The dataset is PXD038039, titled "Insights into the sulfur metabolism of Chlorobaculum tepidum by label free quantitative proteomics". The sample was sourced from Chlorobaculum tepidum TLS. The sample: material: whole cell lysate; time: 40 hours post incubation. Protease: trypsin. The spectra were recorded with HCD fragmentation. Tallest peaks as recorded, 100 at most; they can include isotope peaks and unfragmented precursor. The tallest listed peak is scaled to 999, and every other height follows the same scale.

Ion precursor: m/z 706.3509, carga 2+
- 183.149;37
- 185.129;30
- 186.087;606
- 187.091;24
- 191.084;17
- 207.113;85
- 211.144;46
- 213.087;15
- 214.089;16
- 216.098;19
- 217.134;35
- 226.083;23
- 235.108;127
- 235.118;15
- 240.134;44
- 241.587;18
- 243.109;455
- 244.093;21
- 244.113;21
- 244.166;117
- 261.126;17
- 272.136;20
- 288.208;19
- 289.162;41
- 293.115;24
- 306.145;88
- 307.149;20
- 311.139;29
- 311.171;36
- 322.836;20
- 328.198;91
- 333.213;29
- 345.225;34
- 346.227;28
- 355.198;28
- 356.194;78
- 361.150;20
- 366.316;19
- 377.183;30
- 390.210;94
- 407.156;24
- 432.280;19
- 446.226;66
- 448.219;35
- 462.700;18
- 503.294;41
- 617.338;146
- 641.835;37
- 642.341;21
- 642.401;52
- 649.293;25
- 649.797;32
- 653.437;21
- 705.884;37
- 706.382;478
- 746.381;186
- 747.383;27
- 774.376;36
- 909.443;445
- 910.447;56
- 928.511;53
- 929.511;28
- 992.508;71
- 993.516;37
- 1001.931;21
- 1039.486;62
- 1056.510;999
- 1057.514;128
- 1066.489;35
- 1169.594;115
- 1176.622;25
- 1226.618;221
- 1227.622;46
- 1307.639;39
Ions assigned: y2 +NR = 289.162; y3 +T = 390.210; y4 +I = 503.294; y5 +N = 617.338; y6 +E = 746.381; y7 +Y = 909.443; y8 +F = 1056.510; y9 +I = 1169.594; y10 +G = 1226.618; b2 +NA = 186.087; b3 +G = 243.109; b4 +I = 356.194; y2-NH3 = 272.136; y8-NH3 = 1039.486; b3-NH3 = 226.083; b6-NH3 = 649.293; a4 = 328.198; int. TN = 216.098; int. EN = 244.093; int. YE = 293.115; int. FY = 311.139; int. YEN = 407.156; b2 M+1 = 187.091; b3 M+1 = 244.113; y6 M+1 = 747.383; y7 M+1 = 910.447; y8 M+1 = 1057.514; y10 M+1 = 1227.622
Best hit: NAGIFYENITNR
Match probability: 99%
Lower-ranked matches: -
Molecular formula: C62H94N18O20
Matched intensity: 65%
Backbone bonds with an ion: 9 of 11
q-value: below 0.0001
Likely interfering peptide: YAALGDQIM(ox)VSVK [z=2] - b2 = 235.108; b3 = 306.145; y3 = 333.213; y4 = 432.280; y9 = 992.508